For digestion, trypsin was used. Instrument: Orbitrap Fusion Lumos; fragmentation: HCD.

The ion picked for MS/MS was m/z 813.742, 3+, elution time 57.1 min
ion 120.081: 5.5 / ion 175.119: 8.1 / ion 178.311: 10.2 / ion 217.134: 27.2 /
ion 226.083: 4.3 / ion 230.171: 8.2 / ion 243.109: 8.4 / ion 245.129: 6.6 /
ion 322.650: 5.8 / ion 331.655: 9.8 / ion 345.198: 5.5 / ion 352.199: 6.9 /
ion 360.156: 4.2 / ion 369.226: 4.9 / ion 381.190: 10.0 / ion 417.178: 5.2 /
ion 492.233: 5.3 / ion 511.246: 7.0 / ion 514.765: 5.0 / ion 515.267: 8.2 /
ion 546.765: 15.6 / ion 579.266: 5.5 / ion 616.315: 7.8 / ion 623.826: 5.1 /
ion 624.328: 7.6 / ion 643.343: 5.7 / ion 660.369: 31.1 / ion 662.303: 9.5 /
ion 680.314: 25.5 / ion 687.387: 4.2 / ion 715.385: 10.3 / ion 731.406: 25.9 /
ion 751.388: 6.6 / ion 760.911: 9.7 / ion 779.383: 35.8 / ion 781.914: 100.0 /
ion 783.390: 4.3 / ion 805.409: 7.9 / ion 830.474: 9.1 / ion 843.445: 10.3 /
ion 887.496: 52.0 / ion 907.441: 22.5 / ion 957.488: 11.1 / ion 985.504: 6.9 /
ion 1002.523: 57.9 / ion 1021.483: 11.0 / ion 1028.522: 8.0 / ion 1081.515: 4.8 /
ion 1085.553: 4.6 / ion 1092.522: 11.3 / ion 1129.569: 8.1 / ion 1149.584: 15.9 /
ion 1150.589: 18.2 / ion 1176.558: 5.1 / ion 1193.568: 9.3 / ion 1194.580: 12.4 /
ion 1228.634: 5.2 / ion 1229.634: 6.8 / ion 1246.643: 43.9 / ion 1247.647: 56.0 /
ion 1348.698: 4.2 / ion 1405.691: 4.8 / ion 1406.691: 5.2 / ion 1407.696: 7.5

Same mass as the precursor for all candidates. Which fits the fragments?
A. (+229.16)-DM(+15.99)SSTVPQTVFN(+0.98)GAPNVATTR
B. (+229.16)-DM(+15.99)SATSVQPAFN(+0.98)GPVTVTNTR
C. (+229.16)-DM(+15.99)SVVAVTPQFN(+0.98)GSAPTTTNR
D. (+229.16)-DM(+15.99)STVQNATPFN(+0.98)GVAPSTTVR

The peptide is (+229.16)-DM(+15.99)STVQNATPFN(+0.98)GVAPSTTVR (D). The b and y ions that match come to 7 for A, 5 for B, 4 for C and 18 for D.

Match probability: 0.99
Matched peaks: 120.08 -> Imm-F; 175.12 -> y1; 217.13 -> PF-CO internal; 230.17 -> cleaved tag; 243.11 -> QN internal; 245.13 -> PF internal; 345.20 -> b1; 360.16 -> PFN(+0.98) internal; 417.18 -> PFN(+0.98)G internal; 492.23 -> b2; 515.27 -> b3-CH4SO; 579.27 -> b3; 616.32 -> b4-CH4SO; 623.83 -> y12++; 624.33 -> y12++ iso1; 643.34 -> y6-NH3; 660.37 -> y6; 662.30 -> b4-H2O; 680.31 -> b4; 715.39 -> b5-CH4SO; 731.41 -> y7; 751.39 -> a5; 779.38 -> b5; 830.47 -> y8; 843.45 -> b6-CH4SO; 887.50 -> y9; 907.44 -> b6; 957.49 -> b7-CH4SO; 985.50 -> y10-NH3; 1002.52 -> y10; 1021.48 -> b7; 1028.52 -> b8-CH4SO; 1092.52 -> b8; 1129.57 -> b9-CH4SO; 1149.58 -> y11; 1150.59 -> y11 iso1; 1193.57 -> b9; 1194.58 -> b9 iso1; 1228.63 -> y12-H2O; 1229.63 -> y12-H2O iso1; 1246.64 -> y12; 1247.65 -> y12 iso1